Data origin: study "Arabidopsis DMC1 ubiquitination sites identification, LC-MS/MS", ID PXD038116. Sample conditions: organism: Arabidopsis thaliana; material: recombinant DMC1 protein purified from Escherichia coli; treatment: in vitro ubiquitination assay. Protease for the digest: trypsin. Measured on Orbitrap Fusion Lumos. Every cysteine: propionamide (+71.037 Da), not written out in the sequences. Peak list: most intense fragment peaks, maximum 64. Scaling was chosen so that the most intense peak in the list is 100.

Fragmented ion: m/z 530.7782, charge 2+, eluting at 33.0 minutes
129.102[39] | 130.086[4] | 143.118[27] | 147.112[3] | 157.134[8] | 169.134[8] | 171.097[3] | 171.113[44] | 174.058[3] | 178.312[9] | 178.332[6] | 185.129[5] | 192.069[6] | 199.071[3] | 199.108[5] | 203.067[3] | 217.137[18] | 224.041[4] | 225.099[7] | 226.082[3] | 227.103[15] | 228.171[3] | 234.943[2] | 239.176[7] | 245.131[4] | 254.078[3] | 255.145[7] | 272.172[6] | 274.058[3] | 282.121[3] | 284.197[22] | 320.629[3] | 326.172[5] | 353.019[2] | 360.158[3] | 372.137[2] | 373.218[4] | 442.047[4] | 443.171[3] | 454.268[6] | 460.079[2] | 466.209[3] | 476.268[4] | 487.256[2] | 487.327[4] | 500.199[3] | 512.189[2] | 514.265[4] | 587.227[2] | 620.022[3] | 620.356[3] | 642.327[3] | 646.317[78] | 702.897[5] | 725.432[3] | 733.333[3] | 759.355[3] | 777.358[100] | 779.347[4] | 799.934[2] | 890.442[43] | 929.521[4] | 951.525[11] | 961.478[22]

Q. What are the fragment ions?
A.
  272.172 y2 +PR
  373.218 y3 +T
  646.317 y6 +DGT
  777.358 y7 +M
  890.442 y8 +I
  961.478 y9 +A
  171.113 b2 +VA
  284.197 b3 +I
  255.145 y2-NH3
  514.265 y5-NH3
  143.118 a2
  157.134 internal AI-CO
  185.129 internal AI
  199.108 internal TP
  217.137 internal IM-CO
  245.131 internal IM
  360.158 internal IMD

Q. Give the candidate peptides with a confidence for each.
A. VAIMDGTTPR
Probability: 0.99

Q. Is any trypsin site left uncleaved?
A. No missed sites.

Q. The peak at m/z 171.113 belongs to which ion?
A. Ion b2 is the peak at m/z 171.113: the first 2 residues (VA), charge 1+.

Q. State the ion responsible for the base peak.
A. The ion y7 accounts for m/z 777.358: the last 7 residues (MDGTTPR), charge 1+.